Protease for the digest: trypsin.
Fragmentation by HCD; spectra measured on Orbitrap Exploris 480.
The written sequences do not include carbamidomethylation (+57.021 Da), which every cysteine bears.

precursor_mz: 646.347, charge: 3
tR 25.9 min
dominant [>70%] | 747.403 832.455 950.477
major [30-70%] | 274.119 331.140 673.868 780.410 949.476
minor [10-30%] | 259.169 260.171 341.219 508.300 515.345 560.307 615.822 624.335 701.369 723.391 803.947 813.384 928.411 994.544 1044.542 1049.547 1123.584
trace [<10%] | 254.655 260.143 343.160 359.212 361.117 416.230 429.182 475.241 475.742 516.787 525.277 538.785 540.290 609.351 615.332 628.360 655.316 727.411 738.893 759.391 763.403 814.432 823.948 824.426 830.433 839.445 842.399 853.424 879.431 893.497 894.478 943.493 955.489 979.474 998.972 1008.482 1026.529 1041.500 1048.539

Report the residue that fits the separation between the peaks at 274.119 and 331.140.
A residue mass of 57.021, that of glycine (G), matches the observed gap of 57.021.

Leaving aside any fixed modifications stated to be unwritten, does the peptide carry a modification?
No reportable modification.

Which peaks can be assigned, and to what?
y13++ 747.40 | y15++ 832.46 | b3 331.14 | y12++ 673.87 | b2 274.12 | y11++ 624.34 | y10++ 560.31 | y14++ 803.95 | y11-NH3++ 615.82 | y4 515.35 | y9++ 516.79 | y13-NH3++ 738.89 | y11-H2O++ 615.33 | y15-NH3++ 823.95

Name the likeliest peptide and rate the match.
SWGIFVQSPAHPDALRR
Certainty: 0.90

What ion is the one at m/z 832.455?
m/z 832.455, ion y15++, the last 15 residues (GIFVQSPAHPDALRR), charge 2+.

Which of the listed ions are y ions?
y4, y9, y10, y11, y12, y13, y14 and y15.